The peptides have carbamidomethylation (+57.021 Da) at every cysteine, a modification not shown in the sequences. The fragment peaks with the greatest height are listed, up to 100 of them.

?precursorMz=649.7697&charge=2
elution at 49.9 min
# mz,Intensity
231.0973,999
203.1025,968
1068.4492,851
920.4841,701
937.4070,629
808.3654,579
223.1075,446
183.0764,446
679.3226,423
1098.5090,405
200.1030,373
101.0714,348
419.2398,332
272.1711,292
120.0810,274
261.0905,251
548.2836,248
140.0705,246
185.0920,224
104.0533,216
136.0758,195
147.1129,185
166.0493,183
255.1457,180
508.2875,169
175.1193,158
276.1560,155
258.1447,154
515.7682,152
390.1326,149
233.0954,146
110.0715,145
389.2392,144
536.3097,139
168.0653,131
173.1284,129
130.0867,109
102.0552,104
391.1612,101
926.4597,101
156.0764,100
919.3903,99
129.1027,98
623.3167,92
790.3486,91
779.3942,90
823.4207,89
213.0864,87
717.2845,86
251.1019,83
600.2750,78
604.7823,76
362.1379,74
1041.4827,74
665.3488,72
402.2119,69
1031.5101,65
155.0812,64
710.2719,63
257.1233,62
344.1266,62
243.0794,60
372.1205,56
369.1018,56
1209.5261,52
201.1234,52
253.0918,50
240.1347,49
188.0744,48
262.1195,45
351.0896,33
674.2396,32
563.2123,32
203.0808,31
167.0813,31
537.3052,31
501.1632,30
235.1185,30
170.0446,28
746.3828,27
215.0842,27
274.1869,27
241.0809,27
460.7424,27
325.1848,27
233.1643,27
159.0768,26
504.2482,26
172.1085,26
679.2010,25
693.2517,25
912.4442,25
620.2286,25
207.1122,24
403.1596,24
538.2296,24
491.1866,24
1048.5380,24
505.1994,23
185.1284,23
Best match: TEMEEMEFPR - 0.90
Formula: C54H83N13O20S2; Calculated monoisotopic mass: 1297.5319 Da; Precursor error: -5.4 ppm; Matched intensity: 49%; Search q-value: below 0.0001; Protein match: Glycogen [starch] synthase (Glys, Q9VFC8); Position in protein: 97-106; Neutral mass: 1297.525 Da; Residues the ladder does not order: T1-E2
Peak assignments:
175.12: y1
272.17: y2
419.24: y3
548.28: y4
679.32: y5
808.37: y6
937.41: y7
1068.45: y8
231.10: b2
362.14: b3
620.23: b5
255.15: y2-NH3
402.21: y3-NH3
790.35: y6-H2O
919.39: y7-H2O
213.09: b2-H2O
344.13: b3-H2O
203.10: a2
233.10: int EM-CO
243.08: int EM-H2O
261.09: int EM
372.12: int EME-H2O
390.13: int EME
102.06: immonium E
104.05: immonium M
120.08: immonium F
Further peaks fit a co-eluting peptide: AQGDFNEFIEK (2+, m/z 649.31): y1 147.11, b2 200.10, b3 257.12, y2 276.16, y3 389.24, y4 536.31, y5 665.35, y6 779.39, y7 926.46, y8 1041.48, y9 1098.51

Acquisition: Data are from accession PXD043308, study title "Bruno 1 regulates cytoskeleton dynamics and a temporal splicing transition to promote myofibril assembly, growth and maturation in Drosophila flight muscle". Source species: Drosophila melanogaster. Enzymatic digestion was performed using trypsin. Which instrument and fragmentation? Q Exactive HF and HCD.